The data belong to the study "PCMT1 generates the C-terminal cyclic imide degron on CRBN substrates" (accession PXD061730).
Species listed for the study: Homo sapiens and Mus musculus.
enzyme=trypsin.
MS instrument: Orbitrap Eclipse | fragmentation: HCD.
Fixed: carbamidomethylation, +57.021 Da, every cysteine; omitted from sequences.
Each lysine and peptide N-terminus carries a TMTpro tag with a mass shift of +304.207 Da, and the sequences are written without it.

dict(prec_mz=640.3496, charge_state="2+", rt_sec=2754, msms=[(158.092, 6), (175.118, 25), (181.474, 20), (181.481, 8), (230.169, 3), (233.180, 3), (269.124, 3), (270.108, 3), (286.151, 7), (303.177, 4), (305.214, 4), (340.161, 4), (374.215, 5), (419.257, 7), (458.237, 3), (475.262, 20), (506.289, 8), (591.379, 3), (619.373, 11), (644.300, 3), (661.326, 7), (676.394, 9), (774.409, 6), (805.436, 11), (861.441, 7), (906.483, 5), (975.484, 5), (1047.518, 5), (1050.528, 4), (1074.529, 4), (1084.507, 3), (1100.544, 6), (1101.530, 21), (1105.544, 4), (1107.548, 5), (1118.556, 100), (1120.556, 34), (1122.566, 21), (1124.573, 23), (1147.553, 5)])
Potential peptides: {"NSLGETAQR": 0.99}
Mods: only the fixed ones
Theoretical neutral mass: 1278.6853 Da
Error: -0.5 ppm
Explained intensity: 34%
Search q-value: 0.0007
From protein: Spectrin alpha chain, non-erythrocytic 1 (Sptan1, P16546)
Organism: Mus musculus
Precursor neutral mass: 1278.685 Da
Peptide ends: one end was not made by the enzyme
Peak labels:
158.092 y1-NH3
175.118 y1
286.151 y2-NH3
303.177 y2
305.214 cleaved tag
374.215 y3
419.257 b1
458.237 y4-NH3
475.262 y4
506.289 b2
591.379 a3
619.373 b3
644.300 y6-NH3
661.326 y6
676.394 b4
774.409 y7
805.436 b5
861.441 y8
906.483 b6